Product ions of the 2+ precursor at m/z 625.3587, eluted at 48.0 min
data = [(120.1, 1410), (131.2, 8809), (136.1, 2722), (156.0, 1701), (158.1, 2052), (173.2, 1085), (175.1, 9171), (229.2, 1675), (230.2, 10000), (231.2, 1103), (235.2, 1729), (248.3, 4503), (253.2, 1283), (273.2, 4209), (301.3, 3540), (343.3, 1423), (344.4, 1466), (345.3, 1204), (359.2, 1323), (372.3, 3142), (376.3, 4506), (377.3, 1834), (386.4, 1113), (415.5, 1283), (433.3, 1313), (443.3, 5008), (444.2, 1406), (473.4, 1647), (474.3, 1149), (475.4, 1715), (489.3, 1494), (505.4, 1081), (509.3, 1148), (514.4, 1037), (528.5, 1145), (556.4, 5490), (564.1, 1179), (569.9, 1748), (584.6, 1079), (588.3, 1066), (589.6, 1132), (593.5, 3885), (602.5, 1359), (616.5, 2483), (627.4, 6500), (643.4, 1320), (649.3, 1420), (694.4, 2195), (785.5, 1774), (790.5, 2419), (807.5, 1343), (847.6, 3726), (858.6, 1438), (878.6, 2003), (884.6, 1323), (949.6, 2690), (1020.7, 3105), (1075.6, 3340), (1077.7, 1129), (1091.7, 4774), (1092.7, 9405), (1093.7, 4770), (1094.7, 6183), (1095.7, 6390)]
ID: [TMT6plex]-AAAIAYGLDR
Confidence in the match: very high, 99%
Runners-up: nothing close
Modified residues: a TMT 6/10/11-plex tag on the N-terminus | Molecular formula: C53[13C]4H93N14[15N]O16 | Calculated mass: 1248.7029 Da | Share of listed intensity explained: 38% | Bonds covered: 8 of 9 | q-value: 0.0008 | Observed mass: 1248.703 Da | Cleavage: one end was not made by the enzyme
Ion assignments:
ion	m/z
imm Y	136.1
y1-NH3	158.1
y1	175.1
a1	273.2
b1	301.3
a2	344.4
b2	372.3
b3	443.3
b3 13C	444.2
y9++	475.4
b4	556.4
parent-H2O++	616.5
b5	627.4
y6	694.4
b6	790.5
y7	807.5
b7	847.6
y8	878.6
y9	949.6
b9	1075.6

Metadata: Sample from Homo sapiens. Protease used: trypsin. Spectra were acquired by HCD fragmentation; the instrument was Orbitrap Fusion. The fragment scans are low resolution (about ±0.5 m/z).